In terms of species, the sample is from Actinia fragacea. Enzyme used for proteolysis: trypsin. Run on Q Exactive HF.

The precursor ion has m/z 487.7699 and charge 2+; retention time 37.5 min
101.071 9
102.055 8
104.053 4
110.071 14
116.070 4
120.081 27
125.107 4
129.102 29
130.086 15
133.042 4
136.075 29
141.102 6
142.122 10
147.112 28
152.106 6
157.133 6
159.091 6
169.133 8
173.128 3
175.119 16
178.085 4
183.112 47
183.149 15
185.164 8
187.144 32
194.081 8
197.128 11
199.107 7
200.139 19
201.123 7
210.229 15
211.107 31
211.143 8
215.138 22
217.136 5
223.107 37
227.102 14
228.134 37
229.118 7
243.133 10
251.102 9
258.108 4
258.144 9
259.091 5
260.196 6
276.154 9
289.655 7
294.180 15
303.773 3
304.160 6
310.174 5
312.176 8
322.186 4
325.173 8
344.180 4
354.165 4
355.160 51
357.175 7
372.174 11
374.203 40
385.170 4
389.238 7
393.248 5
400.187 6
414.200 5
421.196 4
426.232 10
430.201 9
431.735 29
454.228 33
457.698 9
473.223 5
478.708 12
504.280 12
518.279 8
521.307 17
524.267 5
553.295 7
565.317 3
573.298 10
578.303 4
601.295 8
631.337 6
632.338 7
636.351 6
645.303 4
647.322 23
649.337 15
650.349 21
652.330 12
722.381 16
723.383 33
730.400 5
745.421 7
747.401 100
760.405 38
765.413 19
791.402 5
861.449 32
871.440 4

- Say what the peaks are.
  y1 at 147.112; y2 at 294.180; y3 at 393.248; y4 at 521.307; y5 at 650.349; y6 at 747.401; y6^2 at 374.203; y7 at 861.449; b2 at 228.134; b4 at 454.228; y1-H2O at 129.102; y1-NH3 at 130.086; y4-NH3 at 504.280; y5-H2O at 632.338; b2-NH3 at 211.107; a2 at 200.139; a4 at 426.232; internal-PEQ at 355.160; internal-EQV at 357.175; internal-PEQVF at 601.295; immonium Q at 101.071; immonium E at 102.055; immonium F at 120.081

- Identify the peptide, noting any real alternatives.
  LNPEQVFK, probability 99%

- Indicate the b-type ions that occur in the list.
  b2 and b4.

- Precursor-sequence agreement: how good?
  With a calculated m/z of 487.7689, the error comes to +2.0 ppm.